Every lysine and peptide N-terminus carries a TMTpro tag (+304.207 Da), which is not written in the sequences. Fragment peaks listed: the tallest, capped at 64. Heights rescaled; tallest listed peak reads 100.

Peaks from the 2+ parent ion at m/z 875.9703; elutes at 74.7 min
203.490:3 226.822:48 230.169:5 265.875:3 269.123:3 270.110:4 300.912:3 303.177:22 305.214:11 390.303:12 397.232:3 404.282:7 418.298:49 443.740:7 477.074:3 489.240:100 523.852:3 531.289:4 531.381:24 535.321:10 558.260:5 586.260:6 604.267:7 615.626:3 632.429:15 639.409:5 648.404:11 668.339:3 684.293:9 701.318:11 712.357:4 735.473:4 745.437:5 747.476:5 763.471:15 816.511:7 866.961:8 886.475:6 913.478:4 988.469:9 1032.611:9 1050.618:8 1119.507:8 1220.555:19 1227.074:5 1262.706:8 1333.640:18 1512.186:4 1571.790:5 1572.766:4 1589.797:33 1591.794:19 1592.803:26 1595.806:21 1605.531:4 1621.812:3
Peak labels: y2 303.18, y4 489.24, y5 604.27, y6 701.32, y9 988.47, y10 1119.51, y11 1220.56, y12 1333.64, b1 418.30, b2 531.38, b3 632.43, b4 763.47, b7 1050.62, b9 1262.71, y5-H2O 586.26, y6-NH3 684.29, b7-H2O 1032.61, a1 390.30, a4 735.47, p-H2O^2+ 866.96, internal PN(+0.98)G 270.11, intact tag 305.21
Best hit: LITMISSPN(+0.98)GEQR, probability 50%; alternatively LITMLSSPN(+0.98)GEQR, probability 50%
The sequence fits with Ile and with Leu.
Observed mass: 1749.926 Da

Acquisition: Proteins were cut into peptides with trypsin. Instrument of acquisition: Orbitrap Fusion Lumos.